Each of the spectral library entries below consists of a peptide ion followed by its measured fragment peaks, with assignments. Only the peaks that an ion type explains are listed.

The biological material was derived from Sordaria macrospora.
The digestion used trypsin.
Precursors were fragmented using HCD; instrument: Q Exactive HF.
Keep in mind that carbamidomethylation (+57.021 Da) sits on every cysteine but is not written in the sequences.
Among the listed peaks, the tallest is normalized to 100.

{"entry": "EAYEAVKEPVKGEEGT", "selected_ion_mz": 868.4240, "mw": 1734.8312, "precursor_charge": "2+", "peaks": [[136.076,100.00,"imm(Y)"],[173.092,13.29,"a2"],[187.071,17.13,"int GE"],[201.088,42.46,"b2"],[293.113,36.79,"int YE"],[346.138,18.51,"b3-H2O"],[364.150,67.29,"b3"],[454.263,17.68,"int VKEP"],[475.181,18.05,"b4-H2O"],[493.193,18.80,"b4"],[546.218,13.95,"b5-H2O"],[564.233,36.52,"b5"],[620.288,47.66,"y6"],[663.297,11.92,"b6"],[816.413,93.75,"y8"],[920.437,23.41,"b8"],[945.445,21.53,"y9"],[1073.542,69.87,"y10"],[1172.610,18.04,"y11"],[1243.641,13.93,"y12"]]}
P(correct): 99%